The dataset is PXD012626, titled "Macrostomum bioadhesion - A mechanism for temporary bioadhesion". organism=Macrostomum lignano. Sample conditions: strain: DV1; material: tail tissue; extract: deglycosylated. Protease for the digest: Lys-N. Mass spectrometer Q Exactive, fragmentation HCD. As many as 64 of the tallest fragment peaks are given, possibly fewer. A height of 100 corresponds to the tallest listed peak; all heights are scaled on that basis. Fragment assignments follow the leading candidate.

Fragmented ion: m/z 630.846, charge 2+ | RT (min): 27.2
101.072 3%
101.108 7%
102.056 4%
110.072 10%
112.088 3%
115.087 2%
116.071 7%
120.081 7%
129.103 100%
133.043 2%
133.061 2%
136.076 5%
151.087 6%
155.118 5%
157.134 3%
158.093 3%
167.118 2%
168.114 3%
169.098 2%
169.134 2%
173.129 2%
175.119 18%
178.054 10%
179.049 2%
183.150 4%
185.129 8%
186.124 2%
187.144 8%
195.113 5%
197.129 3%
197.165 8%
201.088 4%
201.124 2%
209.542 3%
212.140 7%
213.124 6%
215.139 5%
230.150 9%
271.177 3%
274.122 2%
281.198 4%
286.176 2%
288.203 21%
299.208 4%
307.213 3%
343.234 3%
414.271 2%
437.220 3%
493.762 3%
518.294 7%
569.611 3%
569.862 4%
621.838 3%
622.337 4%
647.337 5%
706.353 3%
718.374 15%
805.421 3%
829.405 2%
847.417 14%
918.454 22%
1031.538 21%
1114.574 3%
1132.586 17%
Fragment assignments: y1 +R 175.12; y2 +L 288.20; y4 +TE 518.29; y5 +E 647.34; y6 +A 718.37; y7 +E 847.42; y8 +A 918.45; y9 +L 1031.54; y10 +T 1132.59; b2 +KT 230.15; b3 +L 343.23; b4 +A 414.27; y1-NH3 158.09; y2-NH3 271.18; y7-H2O 829.41; y10-H2O 1114.57; b2-H2O 212.14; b2-NH3 213.12; a1 101.11; p-H2O(2+) 621.84; p-NH3(2+) 622.34; internal LA-CO 157.13; internal LA 185.13; internal TL-CO 187.14; internal TL-H2O 197.13; internal AE 201.09; internal TL 215.14; internal TLA 286.18; immonium E 102.06; immonium R-NH3 112.09
Candidate: KTLAEAETELR
How sure: firm
Modified residues: none
Theoretical neutral mass: 1259.6721 Da
Matched intensity: 51%
Cleavages seen: 9 of 10
Measured neutral mass: 1259.677 Da
Order taken from the database: T8-E9